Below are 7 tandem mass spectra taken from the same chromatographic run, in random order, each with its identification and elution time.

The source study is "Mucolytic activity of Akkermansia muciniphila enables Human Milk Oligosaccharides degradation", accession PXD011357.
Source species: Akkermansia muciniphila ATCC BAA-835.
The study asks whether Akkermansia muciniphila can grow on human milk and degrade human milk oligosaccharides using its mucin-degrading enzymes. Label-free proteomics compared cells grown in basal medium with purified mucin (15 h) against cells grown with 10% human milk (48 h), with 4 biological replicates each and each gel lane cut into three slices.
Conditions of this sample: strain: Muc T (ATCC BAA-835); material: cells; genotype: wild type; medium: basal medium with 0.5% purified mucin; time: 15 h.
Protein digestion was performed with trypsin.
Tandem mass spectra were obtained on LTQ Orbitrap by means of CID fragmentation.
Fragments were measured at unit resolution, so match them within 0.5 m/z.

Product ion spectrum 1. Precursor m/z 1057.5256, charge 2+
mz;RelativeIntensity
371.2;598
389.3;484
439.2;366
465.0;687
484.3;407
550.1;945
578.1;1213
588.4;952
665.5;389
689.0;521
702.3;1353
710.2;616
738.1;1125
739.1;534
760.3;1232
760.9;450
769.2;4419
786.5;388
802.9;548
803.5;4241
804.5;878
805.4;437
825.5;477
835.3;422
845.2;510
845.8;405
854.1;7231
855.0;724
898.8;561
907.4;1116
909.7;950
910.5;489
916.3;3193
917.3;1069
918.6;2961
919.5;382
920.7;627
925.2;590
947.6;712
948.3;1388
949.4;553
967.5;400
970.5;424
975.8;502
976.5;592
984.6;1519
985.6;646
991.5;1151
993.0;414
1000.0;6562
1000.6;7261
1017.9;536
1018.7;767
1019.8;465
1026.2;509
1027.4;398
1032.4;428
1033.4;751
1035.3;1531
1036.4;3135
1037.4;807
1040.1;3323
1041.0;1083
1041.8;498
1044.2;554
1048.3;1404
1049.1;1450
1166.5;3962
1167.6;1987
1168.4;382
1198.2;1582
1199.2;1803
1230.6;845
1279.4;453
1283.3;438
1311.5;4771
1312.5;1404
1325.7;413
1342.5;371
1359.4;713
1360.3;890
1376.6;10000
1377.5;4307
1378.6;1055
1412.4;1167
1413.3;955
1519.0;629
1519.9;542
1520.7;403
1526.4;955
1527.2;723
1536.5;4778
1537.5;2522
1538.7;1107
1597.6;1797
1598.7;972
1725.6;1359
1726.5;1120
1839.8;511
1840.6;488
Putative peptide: DYEGIC[Carbamidomethyl]PIIHITNAQNQK
Estimated confidence: 99%
Peak assignments: 588.4 (y5); 702.3 (y6); 803.5 (y7); 916.3 (y8); 1166.5 (y10); 1376.6 (y12); 689.0 (y12^2+); 1536.5 (y13); 769.2 (y13^2+); 825.5 (y14^2+); 854.1 (y15^2+); 918.6 (y16^2+); 1000.0 (y17^2+); 465.0 (b4); 578.1 (b5); 738.1 (b6); 835.3 (b7); 948.3 (b8); 1198.2 (b10); 1311.5 (b11); 1412.4 (b12); 1526.4 (b13); 1597.6 (b14); 1725.6 (b15); 1839.8 (b16); 984.6 (b17^2+); 371.2 (y3-H2O); 550.1 (a5); 710.2 (a6); 1033.4 (a9); 1048.3 (p-H2O^2+); 739.1 (b6 iso1); 804.5 (y7 iso1); 917.3 (y8 iso1); 949.4 (b8 iso1); 1167.6 (y10 iso1); 1312.5 (b11 iso1); 1377.5 (y12 iso1); 1413.3 (b12 iso1); 1537.5 (y13 iso1); 1598.7 (b14 iso1); 1726.5 (b15 iso1); 1840.6 (b16 iso1)
Recorded at 33.5 min

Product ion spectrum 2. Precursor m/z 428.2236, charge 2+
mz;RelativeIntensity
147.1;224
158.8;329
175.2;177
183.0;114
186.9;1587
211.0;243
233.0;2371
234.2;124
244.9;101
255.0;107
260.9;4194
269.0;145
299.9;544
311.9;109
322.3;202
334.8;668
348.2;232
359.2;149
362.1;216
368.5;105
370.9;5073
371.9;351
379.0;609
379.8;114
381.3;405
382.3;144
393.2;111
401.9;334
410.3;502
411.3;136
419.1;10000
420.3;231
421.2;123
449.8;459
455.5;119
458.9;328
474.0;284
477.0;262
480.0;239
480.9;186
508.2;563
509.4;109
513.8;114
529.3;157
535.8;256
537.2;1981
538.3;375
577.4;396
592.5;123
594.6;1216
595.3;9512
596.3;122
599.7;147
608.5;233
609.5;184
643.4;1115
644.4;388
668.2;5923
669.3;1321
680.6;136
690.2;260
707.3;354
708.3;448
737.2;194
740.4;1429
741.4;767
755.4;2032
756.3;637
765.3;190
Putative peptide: FLSEGFR
Estimated confidence: 99%
Peak assignments: 322.3 (y2); 508.2 (y4); 595.3 (y5); 708.3 (y6); 348.2 (b3); 362.1 (y3-NH3); 690.2 (y6-H2O); 419.1 (p-H2O^2+); 509.4 (y4 iso1); 596.3 (y5 iso1)
Recorded at 25.2 min

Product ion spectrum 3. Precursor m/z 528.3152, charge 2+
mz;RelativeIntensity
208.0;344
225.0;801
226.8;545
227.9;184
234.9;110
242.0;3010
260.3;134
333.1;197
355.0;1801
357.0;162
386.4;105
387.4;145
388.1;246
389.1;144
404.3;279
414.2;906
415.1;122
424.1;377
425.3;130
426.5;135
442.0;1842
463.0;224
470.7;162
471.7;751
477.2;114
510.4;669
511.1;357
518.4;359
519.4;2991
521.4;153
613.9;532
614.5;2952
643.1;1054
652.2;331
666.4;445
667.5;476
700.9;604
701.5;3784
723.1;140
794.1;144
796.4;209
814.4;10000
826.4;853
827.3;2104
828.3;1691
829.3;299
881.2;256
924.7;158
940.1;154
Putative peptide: LQLSPIAGTR
Estimated confidence: 99%
Peak assignments: 404.3 (y4); 701.5 (y7); 814.4 (y8); 471.7 (y9^2+); 242.0 (b2); 355.0 (b3); 442.0 (b4); 652.2 (b6); 881.2 (b9); 796.4 (y8-H2O); 225.0 (b2-NH3); 424.1 (b4-H2O); 414.2 (a4); 511.1 (a5); 519.4 (p-H2O^2+)
Recorded at 25.7 min

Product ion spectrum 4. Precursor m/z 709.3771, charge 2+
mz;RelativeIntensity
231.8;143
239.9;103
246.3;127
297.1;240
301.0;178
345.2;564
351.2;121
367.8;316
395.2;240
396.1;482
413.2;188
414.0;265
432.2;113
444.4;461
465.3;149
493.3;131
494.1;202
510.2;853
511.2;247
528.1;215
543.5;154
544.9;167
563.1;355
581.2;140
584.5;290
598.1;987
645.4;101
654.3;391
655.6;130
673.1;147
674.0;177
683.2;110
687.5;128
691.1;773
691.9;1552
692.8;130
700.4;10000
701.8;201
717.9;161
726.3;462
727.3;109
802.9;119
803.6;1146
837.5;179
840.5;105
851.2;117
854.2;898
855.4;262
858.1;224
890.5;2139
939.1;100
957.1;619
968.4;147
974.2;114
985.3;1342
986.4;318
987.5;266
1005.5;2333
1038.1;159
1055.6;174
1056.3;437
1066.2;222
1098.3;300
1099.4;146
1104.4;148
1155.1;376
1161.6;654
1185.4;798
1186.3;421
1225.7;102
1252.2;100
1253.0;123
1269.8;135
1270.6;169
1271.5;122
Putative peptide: QQGVDSPYVVVAR
Estimated confidence: 99%
Peak assignments: 345.2 (y3); 444.4 (y4); 803.6 (y7); 890.5 (y8); 1005.5 (y9); 1161.6 (y11); 528.1 (b5); 297.1 (b3-NH3); 395.2 (b4-H2O); 396.1 (b4-NH3); 510.2 (b5-H2O); 700.4 (p-H2O^2+)
Recorded at 24.2 min

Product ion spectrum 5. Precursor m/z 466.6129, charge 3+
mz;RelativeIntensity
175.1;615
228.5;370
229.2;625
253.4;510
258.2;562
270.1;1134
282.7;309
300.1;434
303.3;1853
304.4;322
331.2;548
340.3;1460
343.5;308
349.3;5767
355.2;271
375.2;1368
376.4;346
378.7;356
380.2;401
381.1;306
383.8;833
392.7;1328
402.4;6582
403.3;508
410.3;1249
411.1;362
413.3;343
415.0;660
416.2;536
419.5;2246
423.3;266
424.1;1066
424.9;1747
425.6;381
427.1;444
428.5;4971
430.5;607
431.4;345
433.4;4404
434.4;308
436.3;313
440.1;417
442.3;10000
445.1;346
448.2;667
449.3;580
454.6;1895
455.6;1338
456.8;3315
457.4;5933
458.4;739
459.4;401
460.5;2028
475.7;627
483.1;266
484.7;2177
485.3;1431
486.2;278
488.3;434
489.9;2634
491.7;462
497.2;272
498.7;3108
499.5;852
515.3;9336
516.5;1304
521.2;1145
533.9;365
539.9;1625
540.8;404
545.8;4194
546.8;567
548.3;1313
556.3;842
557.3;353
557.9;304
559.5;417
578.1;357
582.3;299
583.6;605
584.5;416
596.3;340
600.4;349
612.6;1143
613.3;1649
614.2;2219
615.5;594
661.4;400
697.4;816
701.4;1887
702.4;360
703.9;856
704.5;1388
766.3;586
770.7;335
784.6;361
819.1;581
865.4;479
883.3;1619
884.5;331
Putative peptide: LRKPSDSVIVQR
Estimated confidence: 98%
Peak assignments: 175.1 (y1); 303.3 (y2); 402.4 (y3); 515.3 (y4); 614.2 (y5); 701.4 (y6); 270.1 (b2); 697.4 (b6); 349.3 (b6^2+); 784.6 (b7); 392.7 (b7^2+); 442.3 (b8^2+); 498.7 (b9^2+); 548.3 (b10^2+); 612.6 (b11^2+); 340.3 (b6-H2O^2+); 383.8 (b7-H2O^2+); 433.4 (b8-H2O^2+); 489.9 (b9-H2O^2+); 403.3 (y3 iso1); 516.5 (y4 iso1); 702.4 (y6 iso1)
Recorded at 14.6 min

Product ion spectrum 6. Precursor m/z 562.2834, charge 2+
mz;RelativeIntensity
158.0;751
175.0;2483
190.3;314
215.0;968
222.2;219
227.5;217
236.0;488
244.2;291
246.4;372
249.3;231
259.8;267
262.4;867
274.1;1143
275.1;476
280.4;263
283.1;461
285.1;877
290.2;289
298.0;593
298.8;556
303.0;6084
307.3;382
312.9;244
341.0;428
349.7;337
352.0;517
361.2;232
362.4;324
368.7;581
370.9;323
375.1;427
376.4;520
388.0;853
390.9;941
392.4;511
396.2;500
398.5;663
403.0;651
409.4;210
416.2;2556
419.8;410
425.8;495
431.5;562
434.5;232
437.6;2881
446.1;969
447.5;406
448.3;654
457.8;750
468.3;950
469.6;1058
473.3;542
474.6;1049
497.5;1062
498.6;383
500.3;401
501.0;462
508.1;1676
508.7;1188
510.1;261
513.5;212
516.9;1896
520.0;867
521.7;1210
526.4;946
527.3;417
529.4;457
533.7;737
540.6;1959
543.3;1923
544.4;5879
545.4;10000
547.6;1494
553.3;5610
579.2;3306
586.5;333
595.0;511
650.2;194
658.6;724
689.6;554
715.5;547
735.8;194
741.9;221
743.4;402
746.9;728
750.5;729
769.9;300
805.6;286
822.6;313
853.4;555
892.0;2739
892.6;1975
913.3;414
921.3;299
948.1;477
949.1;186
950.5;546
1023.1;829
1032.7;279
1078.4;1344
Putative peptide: AC[Carbamidomethyl]SFLADLAR
Estimated confidence: 99%
Peak assignments: 175.0 (y1); 545.4 (y5); 892.6 (y8); 579.2 (b5); 650.2 (b6); 448.3 (b4-H2O); 553.3 (p-H2O^2+)
Recorded at 37.9 min

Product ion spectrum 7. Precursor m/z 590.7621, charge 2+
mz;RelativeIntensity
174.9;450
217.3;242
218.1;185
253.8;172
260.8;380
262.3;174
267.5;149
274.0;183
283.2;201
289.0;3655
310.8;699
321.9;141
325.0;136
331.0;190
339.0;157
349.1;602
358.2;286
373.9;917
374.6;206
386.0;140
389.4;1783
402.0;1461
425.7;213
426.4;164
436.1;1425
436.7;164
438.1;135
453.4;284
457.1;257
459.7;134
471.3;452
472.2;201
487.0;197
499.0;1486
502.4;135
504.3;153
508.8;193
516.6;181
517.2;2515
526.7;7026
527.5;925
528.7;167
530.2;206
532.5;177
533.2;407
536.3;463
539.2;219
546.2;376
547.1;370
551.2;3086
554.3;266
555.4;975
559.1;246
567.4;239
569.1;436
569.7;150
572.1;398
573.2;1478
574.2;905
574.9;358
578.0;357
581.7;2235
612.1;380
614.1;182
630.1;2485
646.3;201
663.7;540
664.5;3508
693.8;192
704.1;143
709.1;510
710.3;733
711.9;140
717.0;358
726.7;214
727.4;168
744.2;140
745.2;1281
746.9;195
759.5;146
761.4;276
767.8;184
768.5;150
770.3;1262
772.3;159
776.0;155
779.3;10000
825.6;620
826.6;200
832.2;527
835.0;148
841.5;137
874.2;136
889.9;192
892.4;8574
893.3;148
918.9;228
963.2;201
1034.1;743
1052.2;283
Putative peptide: AGC[Carbamidomethyl]LDIDSSDK
Estimated confidence: 99%
Peak assignments: 349.1 (y3); 436.1 (y4); 551.2 (y5); 664.5 (y6); 779.3 (y7); 892.4 (y8); 526.7 (y9^2+); 555.4 (y10^2+); 289.0 (b3); 402.0 (b4); 517.2 (b5); 630.1 (b6); 745.2 (b7); 832.2 (b8); 533.2 (y5-H2O); 646.3 (y6-H2O); 761.4 (y7-H2O); 499.0 (b5-H2O); 612.1 (b6-H2O); 581.7 (p-H2O^2+); 893.3 (y8 iso1)
Recorded at 17.2 min